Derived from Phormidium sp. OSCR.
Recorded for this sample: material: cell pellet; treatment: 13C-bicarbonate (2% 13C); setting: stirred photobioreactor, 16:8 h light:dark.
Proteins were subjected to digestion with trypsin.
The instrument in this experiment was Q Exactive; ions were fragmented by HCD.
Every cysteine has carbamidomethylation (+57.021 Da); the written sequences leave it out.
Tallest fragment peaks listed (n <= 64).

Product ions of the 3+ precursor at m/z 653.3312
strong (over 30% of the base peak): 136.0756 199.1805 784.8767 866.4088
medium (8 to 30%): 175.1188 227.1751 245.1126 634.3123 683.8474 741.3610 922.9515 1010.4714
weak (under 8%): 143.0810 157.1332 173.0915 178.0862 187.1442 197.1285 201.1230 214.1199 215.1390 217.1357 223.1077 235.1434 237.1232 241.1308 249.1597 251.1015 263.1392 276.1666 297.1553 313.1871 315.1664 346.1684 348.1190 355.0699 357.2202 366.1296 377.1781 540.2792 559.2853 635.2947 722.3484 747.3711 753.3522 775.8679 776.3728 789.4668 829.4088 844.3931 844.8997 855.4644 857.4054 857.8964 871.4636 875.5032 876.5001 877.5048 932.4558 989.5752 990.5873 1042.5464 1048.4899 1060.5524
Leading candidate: LLYSDITRPGGNMYTTR
Reliability: very strong, 99%
PTMs: none; Theoretical neutral mass: 1956.9727 Da; Intensity explained: 72%; Backbone bonds with an ion: 8 of 16; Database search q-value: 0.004; Neutral mass: 1956.972 Da
Fragment assignments: 866.4088 is y15++ | 199.1805 is a2+ | 784.8767 is y14++ | 136.0756 is Y immonium | 683.8474 is y12++ | 227.1751 is b2+ | 741.3610 is y13++ | 922.9515 is y16++ | 175.1188 is y1+ | 857.4054 is y15-H2O++ | 251.1015 is internal YS | 223.1077 is internal YS-CO | 857.8964 is y15-NH3++ | 366.1296 is internal YSD | 776.3728 is y14-H2O++ iso1 | 187.1442 is internal IT-CO | 540.2792 is y4+ | 1042.5464 is b9-NH3+ | 775.8679 is y14-H2O++ | 348.1190 is internal YSD-H2O | 276.1666 is y2+ | 197.1285 is internal IT-H2O | 215.1390 is internal IT